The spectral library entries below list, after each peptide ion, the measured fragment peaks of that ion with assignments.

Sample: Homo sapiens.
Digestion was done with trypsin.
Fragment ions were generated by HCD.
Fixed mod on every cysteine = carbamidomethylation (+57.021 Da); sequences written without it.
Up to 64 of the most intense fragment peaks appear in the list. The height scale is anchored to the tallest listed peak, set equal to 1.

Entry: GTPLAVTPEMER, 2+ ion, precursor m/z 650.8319
[
1) (101.071,0.05)
2) (115.087,0.09)
3) (120.081,0.06)
4) (129.066,0.06)
5) (129.102,0.11)
6) (131.081,0.07) "a2"
7) (136.075,0.19)
8) (141.066,0.04) "b2-H2O"
9) (147.113,0.08)
10) (159.076,0.07) "b2"
11) (169.060,0.16)
12) (171.112,0.04) "internal-AV"
13) (173.128,0.12) "internal-VT-CO"
14) (175.119,0.14) "y1"
15) (181.097,0.06)
16) (183.149,0.86) "internal-PL-CO"
17) (186.087,0.25)
18) (191.118,0.04)
19) (201.087,0.05)
20) (201.123,0.12) "internal-VT"
21) (211.144,0.65) "internal-PL"
22) (212.102,0.12)
23) (238.118,0.23) "b3-H2O"
24) (255.108,0.14)
25) (256.128,0.11) "b3"
26) (258.144,0.06)
27) (273.119,0.12)
28) (275.171,0.05)
29) (282.181,0.62) "internal-PLA"
30) (297.155,0.10)
31) (341.218,0.09) "a4"
32) (353.254,0.14)
33) (369.212,0.09) "b4"
34) (381.249,0.17) "internal-PLAV"
35) (383.228,0.04) "internal-TPLA"
36) (412.255,0.06) "a5"
37) (422.239,0.18) "b5-H2O"
38) (435.201,0.06) "y3"
39) (440.250,0.13) "b5"
40) (443.260,0.78)
41) (464.286,0.05)
42) (482.296,0.09) "internal-PLAVT"
43) (521.307,0.11) "b6-H2O"
44) (556.344,0.06)
45) (562.792,0.04) "y10-H2O++"
46) (571.796,0.41) "y10++"
47) (622.355,0.05) "b7-H2O"
48) (641.825,0.06) "precursor-H2O++"
49) (661.296,0.61) "y5"
50) (687.384,0.05)
51) (718.318,0.07)
52) (762.343,0.78) "y6"
53) (802.420,0.06)
54) (839.381,0.05)
55) (861.412,0.77) "y7"
56) (870.397,0.07)
57) (917.438,0.19)
58) (932.449,1.00) "y8"
59) (1002.450,0.05)
60) (1030.521,0.06)
61) (1045.533,0.21) "y9"
62) (1117.554,0.14)
63) (1142.586,0.08) "y10"
64) (1188.545,0.04)
]
Estimated confidence: 99%

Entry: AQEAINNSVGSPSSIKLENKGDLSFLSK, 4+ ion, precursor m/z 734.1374
[
1) (129.103,0.12) "y1-H2O"
2) (147.113,0.06) "y1"
3) (157.134,0.05)
4) (166.050,0.11)
5) (183.077,0.44) "b2-NH3"
6) (200.103,0.79) "b2"
7) (201.087,0.13) "internal-EA"
8) (212.067,0.06)
9) (228.135,0.08) "internal-IN"
10) (229.094,0.18) "internal-NN"
11) (234.145,0.11) "y2"
12) (298.115,0.16) "internal-NNS-H2O"
13) (312.119,0.11) "b3-NH3"
14) (316.126,0.08) "internal-NNS"
15) (329.146,0.30) "b3"
16) (347.229,0.08) "y3"
17) (370.173,0.05)
18) (383.153,0.09) "b4-NH3"
19) (385.209,0.05) "internal-PSSI"
20) (397.175,0.10)
21) (400.183,0.26) "b4"
22) (405.691,0.07)
23) (485.274,0.05) "a5"
24) (494.295,0.05) "y4"
25) (513.262,0.12) "b5"
26) (581.331,0.07) "y5"
27) (611.278,0.05)
28) (621.680,0.20) "y17+++"
29) (650.691,0.05) "y18+++"
30) (669.699,0.06) "y19+++"
31) (670.032,0.08) "y19+++ isotope"
32) (694.415,0.13) "y6"
33) (739.916,0.07) "y13++"
34) (740.426,0.06)
35) (770.435,0.06)
36) (796.430,0.06)
37) (802.087,0.08)
38) (807.763,0.05) "y23+++"
39) (810.368,0.07) "b8-H2O"
40) (811.363,0.09) "b8-NH3"
41) (828.387,0.07) "b8"
42) (840.470,0.08)
43) (866.462,0.18) "y8"
44) (869.470,0.05)
45) (883.491,0.06) "y16++"
46) (906.810,0.06)
47) (912.488,0.06)
48) (923.512,0.06) "y17-NH3++"
49) (932.015,0.51) "y17++"
50) (975.533,0.15) "y18++"
51) (995.040,0.10) "y19-H2O++"
52) (995.540,0.21) "y19-H2O++ isotope"
53) (1004.044,1.00) "y19++"
54) (1053.581,0.26) "y20++"
55) (1097.095,0.18) "y21++"
56) (1108.596,0.08) "y10"
57) (1145.608,0.05) "y22-NH3++"
58) (1154.116,0.10) "y22++"
59) (1211.145,0.07) "y23++"
60) (1211.640,0.12) "y23++ isotope"
61) (1237.644,0.07) "y11"
62) (1350.736,0.07) "y12"
63) (1351.733,0.07) "y12 isotope"
64) (1478.817,0.06) "y13"
]
Estimated confidence: 99%

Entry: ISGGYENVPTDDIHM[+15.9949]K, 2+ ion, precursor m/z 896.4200
[
1) (136.076,0.08) "immonium Y"
2) (173.129,0.02) "a2"
3) (201.124,0.02) "b2"
4) (293.112,0.02) "internal-YE"
5) (294.149,0.08) "y2"
6) (337.151,0.07)
7) (365.146,0.05) "internal-SGGY"
8) (367.210,0.06) "y3-CH4SO"
9) (407.157,0.02) "internal-YEN"
10) (431.209,0.12) "y3"
11) (450.235,0.09) "a5"
12) (476.181,0.02)
13) (478.229,0.04) "b5"
14) (480.294,0.06) "y4-CH4SO"
15) (494.187,0.09)
16) (496.991,0.02)
17) (544.296,0.07) "y4"
18) (563.247,0.02)
19) (589.261,0.02) "b6-H2O"
20) (591.207,0.05)
21) (603.242,0.02)
22) (607.274,0.04) "b6"
23) (608.226,0.04)
24) (620.268,0.06)
25) (651.311,0.02)
26) (659.320,0.09) "y5"
27) (662.277,0.04)
28) (676.292,0.02)
29) (679.303,0.12) "internal-PTDDIH"
30) (686.279,0.02)
31) (689.290,0.05)
32) (690.275,0.11)
33) (704.287,0.08) "b7-NH3"
34) (707.298,0.13)
35) (721.316,0.07) "b7"
36) (774.359,0.02) "y6"
37) (775.358,0.06)
38) (792.389,0.04) "a8"
39) (796.857,0.02)
40) (802.373,0.05) "b8-H2O"
41) (803.360,0.06) "b8-NH3"
42) (812.390,0.02)
43) (820.382,0.19) "b8"
44) (826.337,0.04)
45) (840.382,0.02)
46) (857.370,0.02)
47) (864.415,0.05) "precursor-CH4SO++"
48) (875.402,0.02) "y7"
49) (887.908,0.05) "precursor-NH3++"
50) (888.422,0.02)
51) (890.442,0.05)
52) (908.446,0.44) "y8-CH4SO"
53) (954.439,0.08) "y8-H2O"
54) (956.455,0.09)
55) (957.444,0.04)
56) (972.445,1.00) "y8"
57) (1007.520,0.04) "y9-CH4SO"
58) (1071.512,0.08) "y9"
59) (1116.550,0.02)
60) (1121.558,0.05) "y10-CH4SO"
61) (1185.536,0.09)
62) (1186.563,0.07)
63) (1314.604,0.02) "y11"
64) (1315.600,0.05)
]
Estimated confidence: 99%

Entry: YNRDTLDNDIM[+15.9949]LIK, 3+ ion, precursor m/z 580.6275
[
1) (129.102,0.19) "y1-H2O"
2) (130.086,0.22) "y1-NH3"
3) (136.076,1.00) "immonium Y"
4) (147.113,0.46) "y1"
5) (171.113,0.32)
6) (175.119,0.08)
7) (192.102,0.07)
8) (199.107,0.12)
9) (199.181,0.09)
10) (201.124,0.16)
11) (210.087,0.08)
12) (227.113,0.07)
13) (230.077,0.12) "internal-DN"
14) (233.091,0.08)
15) (233.131,0.08) "internal-IM[+15.9949]-CO"
16) (260.197,0.24) "y2"
17) (261.127,0.20) "internal-IM[+15.9949]"
18) (303.137,0.13)
19) (311.651,0.19)
20) (316.643,0.07) "b5-H2O++"
21) (345.104,0.15) "internal-DND"
22) (359.188,0.17)
23) (359.678,0.18)
24) (368.193,0.47)
25) (373.282,0.25) "y3"
26) (374.211,0.25) "internal-IM[+15.9949]L"
27) (376.154,0.17) "internal-DIM[+15.9949]"
28) (414.235,0.12)
29) (425.239,0.07)
30) (434.214,0.11) "b3"
31) (456.318,0.26) "y4-CH4SO"
32) (458.187,0.10) "internal-LDND"
33) (486.241,0.07)
34) (489.237,0.07) "internal-DIM[+15.9949]L"
35) (490.197,0.15) "internal-NDIM[+15.9949]"
36) (520.317,0.39) "y4"
37) (529.285,0.17)
38) (549.242,0.32) "b4"
39) (554.240,0.10) "b9++"
40) (569.407,0.16)
41) (588.233,0.08)
42) (605.224,0.09)
43) (606.261,0.17)
44) (622.295,0.36) "a5"
45) (632.278,0.18) "b5-H2O"
46) (633.265,0.08) "b5-NH3"
47) (633.402,0.27) "y5"
48) (650.290,0.85) "b5"
49) (684.429,0.15) "y6-CH4SO"
50) (701.319,0.08)
51) (715.338,0.20)
52) (735.378,0.24) "a6"
53) (748.432,0.21) "y6"
54) (763.371,0.20) "b6"
55) (798.474,0.14) "y7-CH4SO"
56) (862.468,0.13) "y7"
57) (863.458,0.10)
58) (878.399,0.43) "b7"
59) (896.478,0.07)
60) (913.511,0.13)
61) (960.507,0.29)
62) (977.492,0.14) "y8"
63) (992.440,0.08) "b8"
64) (1107.470,0.28) "b9"
]
Estimated confidence: 99%